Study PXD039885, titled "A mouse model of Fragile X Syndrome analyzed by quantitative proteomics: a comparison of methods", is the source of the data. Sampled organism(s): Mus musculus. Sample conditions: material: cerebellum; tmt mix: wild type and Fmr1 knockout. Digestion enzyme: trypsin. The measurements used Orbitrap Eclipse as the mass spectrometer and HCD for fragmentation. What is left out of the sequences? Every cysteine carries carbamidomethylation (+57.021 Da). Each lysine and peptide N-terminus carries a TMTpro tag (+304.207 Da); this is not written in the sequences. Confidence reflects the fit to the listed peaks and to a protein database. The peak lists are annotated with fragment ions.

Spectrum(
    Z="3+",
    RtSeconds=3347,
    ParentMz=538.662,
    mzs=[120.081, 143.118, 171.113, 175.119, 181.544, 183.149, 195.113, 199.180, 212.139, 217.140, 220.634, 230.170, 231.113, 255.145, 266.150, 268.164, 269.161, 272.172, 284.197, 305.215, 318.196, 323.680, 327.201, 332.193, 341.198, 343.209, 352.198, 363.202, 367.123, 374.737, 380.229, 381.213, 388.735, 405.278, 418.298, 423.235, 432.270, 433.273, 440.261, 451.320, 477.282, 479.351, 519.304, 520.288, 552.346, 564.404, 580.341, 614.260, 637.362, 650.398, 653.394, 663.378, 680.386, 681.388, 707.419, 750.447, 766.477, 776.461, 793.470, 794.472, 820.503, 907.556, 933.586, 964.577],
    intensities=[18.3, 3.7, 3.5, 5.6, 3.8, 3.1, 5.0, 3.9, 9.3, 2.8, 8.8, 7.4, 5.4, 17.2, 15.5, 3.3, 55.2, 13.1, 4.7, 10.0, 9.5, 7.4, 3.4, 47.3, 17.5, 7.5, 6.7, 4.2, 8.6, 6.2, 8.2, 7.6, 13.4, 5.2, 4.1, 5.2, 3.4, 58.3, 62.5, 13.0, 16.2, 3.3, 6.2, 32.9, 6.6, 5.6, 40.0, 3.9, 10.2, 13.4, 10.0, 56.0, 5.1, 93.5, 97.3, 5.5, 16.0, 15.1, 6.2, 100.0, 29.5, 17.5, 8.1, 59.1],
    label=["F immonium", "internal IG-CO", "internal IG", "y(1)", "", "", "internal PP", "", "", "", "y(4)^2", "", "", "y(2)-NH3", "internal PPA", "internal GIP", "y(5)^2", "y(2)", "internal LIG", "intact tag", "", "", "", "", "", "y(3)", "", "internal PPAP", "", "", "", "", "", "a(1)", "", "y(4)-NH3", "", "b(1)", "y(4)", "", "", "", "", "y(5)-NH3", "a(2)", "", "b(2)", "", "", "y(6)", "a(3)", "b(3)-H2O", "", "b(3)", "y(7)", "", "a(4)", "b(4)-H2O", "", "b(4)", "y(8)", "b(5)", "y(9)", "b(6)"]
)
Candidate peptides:
1. QFTLIGIPPAPR, 0.99
Modified residues: only the fixed ones
Formula: C70[13C]7H125N17[15N]2O18
Explained intensity: 78%
Bond coverage: 11 of 11
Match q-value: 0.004
Neutral mass: 1612.964 Da
Peptide ends: one end was not made by the enzyme